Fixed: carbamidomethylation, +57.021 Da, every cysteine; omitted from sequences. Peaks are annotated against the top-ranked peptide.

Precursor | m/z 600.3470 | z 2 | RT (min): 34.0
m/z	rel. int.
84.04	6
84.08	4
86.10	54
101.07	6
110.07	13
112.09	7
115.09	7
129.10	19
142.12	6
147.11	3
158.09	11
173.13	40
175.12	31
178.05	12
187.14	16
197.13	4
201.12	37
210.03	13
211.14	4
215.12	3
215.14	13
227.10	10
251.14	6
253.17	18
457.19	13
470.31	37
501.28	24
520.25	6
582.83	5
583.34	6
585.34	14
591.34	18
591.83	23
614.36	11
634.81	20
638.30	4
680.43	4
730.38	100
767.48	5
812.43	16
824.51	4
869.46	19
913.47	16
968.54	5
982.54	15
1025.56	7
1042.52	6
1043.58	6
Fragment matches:
* 175.12 = y1 +R
* 520.25 = y6
* 730.38 = y8 +PL
* 201.12 = b2 +SL
* 470.31 = b4 +LR
* 680.43 = b6 +PL
* 767.48 = b7 +S
* 824.51 = b8 +G
* 968.54 = b10 +SG
* 1025.56 = b11 +G
* 158.09 = y1-NH3
* 215.12 = y2-NH3
* 869.46 = y9-NH3
* 982.54 = y10-NH3
* 173.13 = a2
* 591.34 = prec-H2O²⁺
* 591.83 = prec-NH3²⁺
* 211.14 = int. PL
* 86.10 = immonium L/I
* 112.09 = immonium R-NH3
Match: SLLRPLSGSGGR
Confidence: 0.99
Modified residues: none
Formula: C50H90N18O16
Precursor error: +1.0 ppm
Cleavages seen: 7 of 11
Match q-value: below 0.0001
Protein match: Large ribosomal subunit protein uL2 (rplB, A0A9R0NRE5)
Position in protein: 32-43

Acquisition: Sample: Amycolatopsis mediterranei S699. Sample conditions: material: cells. The peptides come from proteins digested with trypsin. The experiment used Q Exactive as its mass spectrometer.